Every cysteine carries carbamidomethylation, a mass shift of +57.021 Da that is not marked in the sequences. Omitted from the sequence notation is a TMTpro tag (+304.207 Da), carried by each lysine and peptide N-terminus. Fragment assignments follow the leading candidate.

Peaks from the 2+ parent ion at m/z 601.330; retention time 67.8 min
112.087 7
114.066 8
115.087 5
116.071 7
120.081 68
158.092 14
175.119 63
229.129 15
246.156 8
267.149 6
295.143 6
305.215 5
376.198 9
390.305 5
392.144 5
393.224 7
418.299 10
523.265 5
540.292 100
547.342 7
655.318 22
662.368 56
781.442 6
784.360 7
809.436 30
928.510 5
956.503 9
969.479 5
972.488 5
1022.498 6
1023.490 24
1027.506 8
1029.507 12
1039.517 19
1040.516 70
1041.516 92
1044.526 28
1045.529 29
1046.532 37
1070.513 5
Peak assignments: y4 540.29, imm. F 120.08, y1 175.12, b3 662.37, b4 809.44, y5 655.32, y2-NH3 229.13, y1-NH3 158.09, b1 418.30, y3-NH3 376.20, b5 956.50, y2 246.16, imm. R-NH3 112.09, b2 547.34, y3 393.22, y6 784.36, a4 781.44, FF-CO internal 267.15, FF internal 295.14, y4-NH3 523.27, a1 390.31, EDF internal 392.14, intact tag 305.22, a5 928.51
Proposed peptide: LEDFFAR - 99%
Modifications: only the fixed ones
Elemental formula: C50[13C]7H85N11[15N]2O15
Calculated mass: 1200.6464 Da
Intensity explained: 57%
Bond coverage: 6 of 6
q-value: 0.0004
Measured neutral mass: 1200.645 Da
Order not fixed by the main ion series: none

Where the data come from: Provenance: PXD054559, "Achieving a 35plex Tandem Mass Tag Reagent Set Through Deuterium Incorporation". Source organism: Homo sapiens. The sample: material: cells. Proteolysis was carried out with trypsin. For these spectra the fragmentation method was HCD.